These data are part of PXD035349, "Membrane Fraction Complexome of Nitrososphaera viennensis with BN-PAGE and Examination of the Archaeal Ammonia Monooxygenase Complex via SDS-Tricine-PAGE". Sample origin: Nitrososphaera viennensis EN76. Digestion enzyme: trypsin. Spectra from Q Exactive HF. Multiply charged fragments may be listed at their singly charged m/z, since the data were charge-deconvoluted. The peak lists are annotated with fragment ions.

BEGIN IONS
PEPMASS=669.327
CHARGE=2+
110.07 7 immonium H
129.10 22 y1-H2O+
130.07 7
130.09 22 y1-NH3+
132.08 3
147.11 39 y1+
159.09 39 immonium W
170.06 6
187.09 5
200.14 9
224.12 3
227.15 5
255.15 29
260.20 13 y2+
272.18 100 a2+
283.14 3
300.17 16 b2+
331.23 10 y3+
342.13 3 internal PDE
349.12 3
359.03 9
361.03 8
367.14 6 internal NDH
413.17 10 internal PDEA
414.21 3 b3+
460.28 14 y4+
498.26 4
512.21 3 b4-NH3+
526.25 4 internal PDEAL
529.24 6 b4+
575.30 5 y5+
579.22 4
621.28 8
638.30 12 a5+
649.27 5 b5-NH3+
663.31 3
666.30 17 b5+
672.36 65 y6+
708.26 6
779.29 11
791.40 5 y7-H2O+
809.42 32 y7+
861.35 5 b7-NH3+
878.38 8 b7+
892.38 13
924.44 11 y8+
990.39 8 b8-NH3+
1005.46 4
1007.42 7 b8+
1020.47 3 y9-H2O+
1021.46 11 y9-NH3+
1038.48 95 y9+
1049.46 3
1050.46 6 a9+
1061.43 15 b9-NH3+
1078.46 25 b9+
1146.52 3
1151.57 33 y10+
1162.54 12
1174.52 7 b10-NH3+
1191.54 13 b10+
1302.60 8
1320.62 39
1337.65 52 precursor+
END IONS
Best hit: WINDHPDEALK
Estimated confidence: high, 99%
Also possible: none
Formula: C60H88N16O19 | Monoisotopic mass: 1336.6412 Da | Bond coverage: 10 of 10 | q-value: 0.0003 | From protein: ABC uptake transporter, substrate-binding protein (NVIE_024150, A0A060HND3) | Location: 276-286 | Organism: Nitrososphaera viennensis | Order not fixed by the main ion series: none